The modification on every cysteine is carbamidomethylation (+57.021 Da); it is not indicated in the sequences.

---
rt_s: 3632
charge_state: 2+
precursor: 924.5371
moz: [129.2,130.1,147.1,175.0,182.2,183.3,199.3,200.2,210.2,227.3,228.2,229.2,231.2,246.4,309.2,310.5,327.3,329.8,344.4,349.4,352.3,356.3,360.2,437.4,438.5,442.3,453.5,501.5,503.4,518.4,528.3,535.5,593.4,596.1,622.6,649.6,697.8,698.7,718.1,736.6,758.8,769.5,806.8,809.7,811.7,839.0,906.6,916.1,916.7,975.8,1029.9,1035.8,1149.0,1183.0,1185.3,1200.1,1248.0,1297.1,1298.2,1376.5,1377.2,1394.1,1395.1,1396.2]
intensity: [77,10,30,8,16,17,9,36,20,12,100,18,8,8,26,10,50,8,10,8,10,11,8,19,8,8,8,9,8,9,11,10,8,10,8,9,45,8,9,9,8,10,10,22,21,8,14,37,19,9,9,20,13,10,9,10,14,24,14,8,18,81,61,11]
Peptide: QVVKPPGLQEAINDLVK
Reliability: secure
Alternative assignments: none in contention
Formula: C83H142N22O25; Calculated mass: 1847.0516 Da; Precursor mass error: +4.3 ppm; Bonds covered: 7 of 16; Neutral mass: 1847.060 Da
Annotation: 129.2 = y1-18; 147.1 = y1; 200.2 = a2; 210.2 = b2-18; 228.2 = b2; 246.4 = y2; 309.2 = b3-18; 327.3 = b3; 437.4 = b4-18; 535.5 = b5-17; 649.6 = b6; 697.8 = y13^2+; 1029.9 = y9; 1394.1 = y13; 1395.1 = y13 isotope

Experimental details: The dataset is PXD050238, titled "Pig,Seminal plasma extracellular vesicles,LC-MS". The sample was prepared from Sus scrofa domesticus. Enzymatic digestion was performed using trypsin. Instrument: Orbitrap Fusion (fragmentation by HCD). Fragment m/z values are accurate only to about 0.5.